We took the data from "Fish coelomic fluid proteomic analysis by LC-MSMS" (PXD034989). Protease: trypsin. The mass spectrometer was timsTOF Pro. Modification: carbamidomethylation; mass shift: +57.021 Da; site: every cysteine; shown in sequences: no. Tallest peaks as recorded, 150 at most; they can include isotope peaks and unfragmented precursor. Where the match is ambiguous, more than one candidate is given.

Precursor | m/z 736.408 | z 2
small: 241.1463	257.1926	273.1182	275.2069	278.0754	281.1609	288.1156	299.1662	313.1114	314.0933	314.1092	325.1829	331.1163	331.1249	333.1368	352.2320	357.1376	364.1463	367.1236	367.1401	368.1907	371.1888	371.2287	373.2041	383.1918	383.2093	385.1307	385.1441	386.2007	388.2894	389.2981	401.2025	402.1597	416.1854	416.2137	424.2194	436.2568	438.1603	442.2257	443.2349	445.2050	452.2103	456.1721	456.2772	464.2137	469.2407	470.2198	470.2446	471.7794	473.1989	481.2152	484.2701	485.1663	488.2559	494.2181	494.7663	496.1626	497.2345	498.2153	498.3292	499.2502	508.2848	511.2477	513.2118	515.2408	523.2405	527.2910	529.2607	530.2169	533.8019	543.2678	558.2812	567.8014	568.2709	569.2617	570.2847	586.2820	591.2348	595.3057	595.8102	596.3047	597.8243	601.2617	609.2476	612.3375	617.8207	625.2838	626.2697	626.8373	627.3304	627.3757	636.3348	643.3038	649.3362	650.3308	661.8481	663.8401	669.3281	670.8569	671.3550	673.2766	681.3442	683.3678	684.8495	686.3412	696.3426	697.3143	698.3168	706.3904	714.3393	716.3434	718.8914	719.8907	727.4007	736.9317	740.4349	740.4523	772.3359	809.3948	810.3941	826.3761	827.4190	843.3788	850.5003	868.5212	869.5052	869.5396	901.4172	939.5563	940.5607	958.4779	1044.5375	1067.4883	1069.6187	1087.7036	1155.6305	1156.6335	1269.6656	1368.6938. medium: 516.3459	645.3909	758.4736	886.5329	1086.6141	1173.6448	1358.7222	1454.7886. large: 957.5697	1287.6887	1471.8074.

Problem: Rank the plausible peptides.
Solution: LANSEAQIEQIKK (prob. 0.99)

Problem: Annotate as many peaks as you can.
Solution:
ion	m/z
prec+	1471.81
y(8)+	957.57
y(11)+	1287.69
y(10)+	1173.64
y(6)+	758.47
y(7)+	886.53
y(12)+	1358.72
y(5)+	645.39
y(9)+	1086.61
y(4)+	516.35
b(7)-NH3+	697.31
y(7)-NH3+	869.51
y(11)-H2O+	1269.67
b(7)+	714.34
y(12)-NH3++	671.36
b(7)-NH3+ 13C	698.32
ANSE internal	402.16
b(5)-H2O+	497.23
b(6)+	586.28
b(8)+	827.42
y(2)+	275.21
QIE internal	371.19
y(8)-H2O+	939.56
b(4)+	386.20
y(8)-H2O+ 13C	940.56
a(7)+	686.34
b(4)-H2O+	368.19
QIEQ internal	499.25
y(3)+	388.29
b(10)-NH3+	1067.49
prec-H2O++	727.40
NSE internal	331.12
y(5)-H2O+	627.38
NSE-H2O internal	313.11
y(10)-H2O+	1155.63
y(7)-H2O+	868.52
b(5)-NH3+	498.22
b(6)-H2O+	568.27
b(5)+	515.24
SEA internal	288.12
y(6)-NH3++	371.23
b(3)-H2O+	281.16
y(12)-H2O++	670.86
ANS internal	273.12
EAQI internal	442.23

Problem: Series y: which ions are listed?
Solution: y2, y3, y4, y5, y6, y7, y8, y9, y10, y11 and y12.

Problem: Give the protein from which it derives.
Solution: Cerebellin-4-like (LOC113093325, A0A6P6P1N2, Carassius auratus), residues 72 to 84.

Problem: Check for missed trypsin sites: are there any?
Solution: Uncut after K12; total 1.

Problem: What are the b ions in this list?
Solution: b4, b5, b6, b7 and b8.